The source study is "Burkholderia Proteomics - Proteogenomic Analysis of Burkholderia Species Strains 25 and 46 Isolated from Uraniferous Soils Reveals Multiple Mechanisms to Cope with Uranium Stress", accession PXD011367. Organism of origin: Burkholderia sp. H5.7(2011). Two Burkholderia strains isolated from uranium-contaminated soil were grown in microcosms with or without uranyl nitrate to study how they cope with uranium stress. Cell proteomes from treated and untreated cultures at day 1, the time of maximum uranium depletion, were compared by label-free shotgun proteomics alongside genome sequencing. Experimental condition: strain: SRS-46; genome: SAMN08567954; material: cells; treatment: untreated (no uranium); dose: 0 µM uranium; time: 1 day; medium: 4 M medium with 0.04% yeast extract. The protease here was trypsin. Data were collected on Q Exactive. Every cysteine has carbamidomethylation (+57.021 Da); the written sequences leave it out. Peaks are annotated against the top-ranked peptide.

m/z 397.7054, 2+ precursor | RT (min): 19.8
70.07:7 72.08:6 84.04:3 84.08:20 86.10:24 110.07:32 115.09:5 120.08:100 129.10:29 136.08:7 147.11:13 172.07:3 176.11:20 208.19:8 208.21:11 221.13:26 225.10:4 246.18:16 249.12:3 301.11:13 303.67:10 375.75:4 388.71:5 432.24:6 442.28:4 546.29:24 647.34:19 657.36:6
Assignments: 147.11 = y_1 +K, 246.18 = y_2 +V, 432.24 = y_4 +GE, 546.29 = y_5 +N, 647.34 = y_6 +T, 249.12 = b_2 +FT, 129.10 = y_1-H2O, 221.13 = a_2, 172.07 = internal-NG, 301.11 = internal-NGE, 72.08 = Imm-V, 84.04 = Imm-E-H2O, 84.08 = Imm-K-NH3, 120.08 = Imm-F
Likeliest peptide: FTNGEVK
P(correct): 99%
Other possibilities: none in contention
Precursor mass error: -1.0 ppm | Bonds covered: 5 of 6 | Residues the ladder does not order: G4-E5